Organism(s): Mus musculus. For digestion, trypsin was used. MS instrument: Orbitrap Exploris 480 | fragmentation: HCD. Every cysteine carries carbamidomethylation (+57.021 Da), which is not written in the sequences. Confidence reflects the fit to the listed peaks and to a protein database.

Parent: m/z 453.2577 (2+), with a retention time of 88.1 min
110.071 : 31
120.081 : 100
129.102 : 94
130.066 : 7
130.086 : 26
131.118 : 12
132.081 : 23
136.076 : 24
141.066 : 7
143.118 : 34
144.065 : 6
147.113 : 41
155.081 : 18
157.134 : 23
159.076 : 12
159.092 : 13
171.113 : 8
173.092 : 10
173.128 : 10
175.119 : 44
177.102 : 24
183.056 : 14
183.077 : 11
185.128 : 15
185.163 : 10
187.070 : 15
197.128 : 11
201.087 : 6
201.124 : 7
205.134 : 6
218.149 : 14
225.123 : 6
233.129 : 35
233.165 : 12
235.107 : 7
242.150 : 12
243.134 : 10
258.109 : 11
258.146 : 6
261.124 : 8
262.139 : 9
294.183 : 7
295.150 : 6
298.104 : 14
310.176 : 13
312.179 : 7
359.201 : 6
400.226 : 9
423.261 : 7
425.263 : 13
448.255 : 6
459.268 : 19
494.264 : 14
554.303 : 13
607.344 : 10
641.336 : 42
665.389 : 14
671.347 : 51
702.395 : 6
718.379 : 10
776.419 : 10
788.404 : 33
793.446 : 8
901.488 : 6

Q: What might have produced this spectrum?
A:
  GLQLFEAK [almost certain]

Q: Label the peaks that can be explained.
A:
120.081  F immonium
129.102  y1-H2O
147.113  y1
143.118  a2
130.086  y1-NH3
218.149  y2
494.264  y4
607.344  y5
718.379  y6-NH3
171.113  b2
201.124  y2-NH3
359.201  y6-H2O++

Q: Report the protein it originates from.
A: Pleckstrin homology-like domain family A member 3 (Phlda3, Q9WV95), residues 35 to 42.

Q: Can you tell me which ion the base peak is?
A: m/z 120.081 corresponds to F immonium, i.e. the immonium ion of phenylalanine.

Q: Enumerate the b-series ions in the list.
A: b2.